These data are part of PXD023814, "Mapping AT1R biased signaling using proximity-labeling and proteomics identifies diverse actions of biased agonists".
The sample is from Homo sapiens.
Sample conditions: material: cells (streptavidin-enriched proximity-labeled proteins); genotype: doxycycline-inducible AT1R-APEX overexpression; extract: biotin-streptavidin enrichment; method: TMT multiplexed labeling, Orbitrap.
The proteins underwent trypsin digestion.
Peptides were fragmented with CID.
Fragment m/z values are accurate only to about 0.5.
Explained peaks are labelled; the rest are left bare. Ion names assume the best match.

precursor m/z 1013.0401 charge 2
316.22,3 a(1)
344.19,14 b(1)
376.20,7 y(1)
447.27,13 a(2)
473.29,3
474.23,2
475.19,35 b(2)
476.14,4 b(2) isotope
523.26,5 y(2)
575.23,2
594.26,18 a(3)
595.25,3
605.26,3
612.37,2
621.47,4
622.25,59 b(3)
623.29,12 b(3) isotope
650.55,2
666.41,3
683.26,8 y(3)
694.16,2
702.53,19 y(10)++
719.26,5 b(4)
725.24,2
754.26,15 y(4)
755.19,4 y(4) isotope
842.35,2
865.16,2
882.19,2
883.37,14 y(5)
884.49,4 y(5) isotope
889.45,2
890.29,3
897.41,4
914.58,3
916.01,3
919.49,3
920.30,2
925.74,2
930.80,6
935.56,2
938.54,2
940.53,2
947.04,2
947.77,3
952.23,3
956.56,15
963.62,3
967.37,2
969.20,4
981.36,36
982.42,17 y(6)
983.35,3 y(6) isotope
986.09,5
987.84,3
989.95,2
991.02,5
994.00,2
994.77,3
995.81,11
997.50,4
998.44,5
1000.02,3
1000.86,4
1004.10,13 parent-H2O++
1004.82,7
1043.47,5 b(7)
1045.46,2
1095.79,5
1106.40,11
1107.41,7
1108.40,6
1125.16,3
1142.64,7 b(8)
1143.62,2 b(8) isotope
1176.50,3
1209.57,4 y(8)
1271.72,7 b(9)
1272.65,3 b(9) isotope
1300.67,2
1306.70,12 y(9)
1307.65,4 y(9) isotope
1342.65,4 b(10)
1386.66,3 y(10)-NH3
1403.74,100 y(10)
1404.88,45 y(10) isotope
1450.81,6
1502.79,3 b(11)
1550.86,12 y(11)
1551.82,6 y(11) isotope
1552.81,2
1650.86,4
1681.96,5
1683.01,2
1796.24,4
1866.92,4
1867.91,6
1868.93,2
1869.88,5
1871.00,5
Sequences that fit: {"(+229.16)-NMFPPNLVEAC(+57.02)FK(+229.16)": 0.99}
Modified residues: a TMT 6/10/11-plex tag on the N-terminus, carbamidomethylation on C11 and a TMT 6/10/11-plex tag on K13 | Formula: C87[13C]8H147N19[15N]2O23S2 | Intensity explained: 64% | Backbone bonds with an ion: 11 of 12 | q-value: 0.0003 | Observed mass: 2024.066 Da | Order not shown by the fragments: N6-L7